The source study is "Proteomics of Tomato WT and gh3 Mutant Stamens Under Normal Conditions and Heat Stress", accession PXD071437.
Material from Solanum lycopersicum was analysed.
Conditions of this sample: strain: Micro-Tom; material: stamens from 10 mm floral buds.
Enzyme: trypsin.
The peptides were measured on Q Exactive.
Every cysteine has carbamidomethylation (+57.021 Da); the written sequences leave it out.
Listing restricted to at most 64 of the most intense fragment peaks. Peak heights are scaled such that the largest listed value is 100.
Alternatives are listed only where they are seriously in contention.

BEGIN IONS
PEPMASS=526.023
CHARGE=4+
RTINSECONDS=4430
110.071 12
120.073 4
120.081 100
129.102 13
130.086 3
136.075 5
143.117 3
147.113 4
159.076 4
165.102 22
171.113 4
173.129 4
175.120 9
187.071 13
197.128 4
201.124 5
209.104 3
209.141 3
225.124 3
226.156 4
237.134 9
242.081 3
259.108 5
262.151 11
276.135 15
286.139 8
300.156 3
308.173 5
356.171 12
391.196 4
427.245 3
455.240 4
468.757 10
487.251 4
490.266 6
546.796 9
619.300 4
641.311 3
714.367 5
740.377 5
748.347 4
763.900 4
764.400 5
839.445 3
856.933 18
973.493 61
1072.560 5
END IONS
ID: FQIGEVFAHVPKEEVESR (prob. 0.99)
Chemical formula: C95H145N25O29 | Calculated monoisotopic mass: 2100.0640 Da | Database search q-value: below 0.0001 | From protein: Prefoldin subunit 4 (A0A3Q7EMC7) | Taxon: Solanum lycopersicum | Neutral mass: 2100.063 Da
Peaks accounted for: immonium H = 110.07; immonium F = 120.08; int IG-CO = 143.12; int GE-CO = 159.08; int IG = 171.11; y1 = 175.12; int GE = 187.07; int VP = 197.13; int AH = 209.10; int HV-CO = 209.14; int PK = 226.16; int HV = 237.13; b2-NH3 = 259.11; y2 = 262.15; b2 = 276.14; int GEV = 286.14; int IGE = 300.16; int AHV = 308.17; int FAH = 356.17; y3 = 391.20; int VFAH = 455.24; y8++ = 487.25; y4 = 490.27; y5 = 619.30; y12++ = 714.37; y6 = 748.35; y13++ = 763.90; y13++ M+1 = 764.40; y15++ = 856.93; y8 = 973.49; y9 = 1072.56